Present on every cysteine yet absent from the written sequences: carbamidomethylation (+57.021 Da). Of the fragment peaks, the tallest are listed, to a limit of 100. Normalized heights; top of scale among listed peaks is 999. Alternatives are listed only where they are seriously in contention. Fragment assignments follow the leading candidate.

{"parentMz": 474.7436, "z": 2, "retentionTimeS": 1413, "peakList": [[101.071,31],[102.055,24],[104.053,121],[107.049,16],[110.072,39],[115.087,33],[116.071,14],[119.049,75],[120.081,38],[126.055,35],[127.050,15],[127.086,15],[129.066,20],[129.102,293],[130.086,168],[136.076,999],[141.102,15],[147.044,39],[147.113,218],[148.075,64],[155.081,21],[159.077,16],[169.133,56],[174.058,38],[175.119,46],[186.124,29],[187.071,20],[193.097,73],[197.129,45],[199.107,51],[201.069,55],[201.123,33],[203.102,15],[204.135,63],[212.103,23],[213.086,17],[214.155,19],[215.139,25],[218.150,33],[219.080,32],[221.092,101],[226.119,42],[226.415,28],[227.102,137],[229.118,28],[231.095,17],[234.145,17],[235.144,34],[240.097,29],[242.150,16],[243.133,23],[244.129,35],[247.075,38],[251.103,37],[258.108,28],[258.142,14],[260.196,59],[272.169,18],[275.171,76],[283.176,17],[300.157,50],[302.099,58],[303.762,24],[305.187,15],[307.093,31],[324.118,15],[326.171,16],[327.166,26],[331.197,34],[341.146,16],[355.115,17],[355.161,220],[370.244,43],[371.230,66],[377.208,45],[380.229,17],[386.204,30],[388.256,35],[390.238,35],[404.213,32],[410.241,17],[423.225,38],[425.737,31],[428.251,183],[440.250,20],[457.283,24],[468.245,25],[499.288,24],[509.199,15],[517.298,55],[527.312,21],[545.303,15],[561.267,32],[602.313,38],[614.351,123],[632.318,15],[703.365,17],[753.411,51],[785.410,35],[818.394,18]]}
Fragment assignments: y1 (147.11) | y2 (260.20) | y3 (388.26) | y4 (517.30) | y5 (614.35) | y7 (785.41) | b2 (221.09) | y1-H2O (129.10) | y1-NH3 (130.09) | y3-H2O (370.24) | y3-NH3 (371.23) | y4-H2O (499.29) | a2 (193.10) | internal NPE (341.15) | internal PEQ (355.16) | internal PEQL (468.25) | imm(Q) (101.07) | imm(E) (102.06) | imm(Y) (136.08)
Assignment: YGNPEQLK
Probability correct: 99%
Modifications: none
Formula: C42H65N11O14
Calculated mass: 947.4712 Da
Precursor error: +1.5 ppm
Intensity explained: 48%
Measured neutral mass: 947.473 Da
Residues whose order the peaks leave open: none

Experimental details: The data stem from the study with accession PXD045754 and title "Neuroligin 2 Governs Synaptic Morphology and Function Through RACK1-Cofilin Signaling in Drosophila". Source organism: Drosophila melanogaster. Sample conditions: extract: affinity pull-down. Protease for the digest: trypsin. Run on Q Exactive, fragmented with HCD.